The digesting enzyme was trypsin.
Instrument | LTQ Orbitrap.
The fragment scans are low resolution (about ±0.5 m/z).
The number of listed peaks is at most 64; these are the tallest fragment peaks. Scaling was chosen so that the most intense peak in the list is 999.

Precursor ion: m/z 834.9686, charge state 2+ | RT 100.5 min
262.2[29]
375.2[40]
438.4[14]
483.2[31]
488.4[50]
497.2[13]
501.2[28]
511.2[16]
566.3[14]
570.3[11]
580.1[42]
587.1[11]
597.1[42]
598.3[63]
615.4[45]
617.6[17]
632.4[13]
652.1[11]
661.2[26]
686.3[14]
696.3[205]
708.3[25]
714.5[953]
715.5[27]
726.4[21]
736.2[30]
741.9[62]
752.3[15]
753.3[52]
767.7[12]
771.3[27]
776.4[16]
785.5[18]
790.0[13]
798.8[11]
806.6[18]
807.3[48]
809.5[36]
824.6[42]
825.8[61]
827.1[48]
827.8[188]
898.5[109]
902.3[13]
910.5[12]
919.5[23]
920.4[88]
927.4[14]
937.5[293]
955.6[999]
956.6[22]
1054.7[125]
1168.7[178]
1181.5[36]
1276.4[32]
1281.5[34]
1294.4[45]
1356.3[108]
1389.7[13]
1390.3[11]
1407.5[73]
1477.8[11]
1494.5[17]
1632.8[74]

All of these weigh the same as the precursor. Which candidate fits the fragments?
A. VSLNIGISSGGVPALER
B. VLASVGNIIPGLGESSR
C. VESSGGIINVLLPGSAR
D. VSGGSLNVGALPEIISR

Option D. The matched b and y ions number 6 for A, 4 for B, 3 for C and 20 for D.

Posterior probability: 99%
Explained peaks: y2 = 262.2 | y3 = 375.2 | b6-H2O = 483.2 | y4 = 488.4 | b6 = 501.2 | b7-NH3 = 598.3 | b7 = 615.4 | b8-H2O = 696.3 | y6 = 714.5 | y6 iso1 = 715.5 | y15^2 = 741.9 | b9-H2O = 753.3 | b9 = 771.3 | y7-H2O = 809.5 | b10-H2O = 824.6 | y7 = 827.8 | y8 = 898.5 | b11-H2O or y9-H2O = 937.5 | y9 = 955.6 | y9 iso1 = 956.6 | y10 = 1054.7 | y11 = 1168.7 | b13 = 1181.5